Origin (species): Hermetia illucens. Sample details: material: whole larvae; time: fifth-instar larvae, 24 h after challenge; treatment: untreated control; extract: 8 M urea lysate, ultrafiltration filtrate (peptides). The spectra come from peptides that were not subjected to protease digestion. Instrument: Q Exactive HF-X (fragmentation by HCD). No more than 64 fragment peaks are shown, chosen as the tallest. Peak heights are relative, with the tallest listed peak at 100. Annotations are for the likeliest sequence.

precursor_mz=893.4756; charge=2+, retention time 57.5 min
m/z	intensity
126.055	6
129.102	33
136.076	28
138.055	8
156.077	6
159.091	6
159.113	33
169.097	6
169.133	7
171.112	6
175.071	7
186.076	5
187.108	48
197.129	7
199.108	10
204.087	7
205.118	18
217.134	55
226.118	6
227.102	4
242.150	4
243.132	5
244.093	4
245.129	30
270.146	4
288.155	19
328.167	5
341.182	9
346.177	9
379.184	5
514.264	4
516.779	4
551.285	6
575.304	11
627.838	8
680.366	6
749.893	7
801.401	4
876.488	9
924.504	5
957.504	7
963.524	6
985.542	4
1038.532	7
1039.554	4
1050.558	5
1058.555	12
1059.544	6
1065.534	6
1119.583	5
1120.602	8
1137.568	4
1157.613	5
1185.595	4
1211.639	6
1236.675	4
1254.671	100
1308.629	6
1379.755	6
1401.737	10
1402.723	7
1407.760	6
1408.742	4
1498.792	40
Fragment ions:
- 159.113: a(2)
- 169.097: b(2)-H2O
- 169.133: int(PV-CO)
- 171.112: int(TP-CO)
- 175.071: int(SS)
- 187.108: b(2)
- 197.129: int(PV)
- 199.108: int(TP)
- 205.118: y(2)
- 217.134: int(PF-CO)
- 227.102: int(PE)
- 245.129: int(PF)
- 270.146: b(3)-H2O
- 288.155: b(3)
- 328.167: int(TPF-H2O)
- 346.177: int(TPF)
- 379.184: y(4)
- 514.264: b(5)-H2O
- 575.304: y(6)
- 627.838: y(12)^2
- 749.893: y(14)^2
- 801.401: y(8)
- 957.504: y(9)
- 985.542: b(9)
- 1058.555: y(10)
- 1157.613: y(11)
- 1211.639: b(11)
- 1236.675: y(12)-H2O
- 1254.671: y(12)
- 1401.737: y(13)
- 1407.760: b(13)
- 1498.792: y(14)
Assignment: SVTPFPVTRPEPVSSSV
Estimated confidence: 99%
Other contenders: none close
Elemental formula: C80H128N20O26 | Error: +3.2 ppm | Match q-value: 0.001 | Precursor neutral mass: 1784.937 Da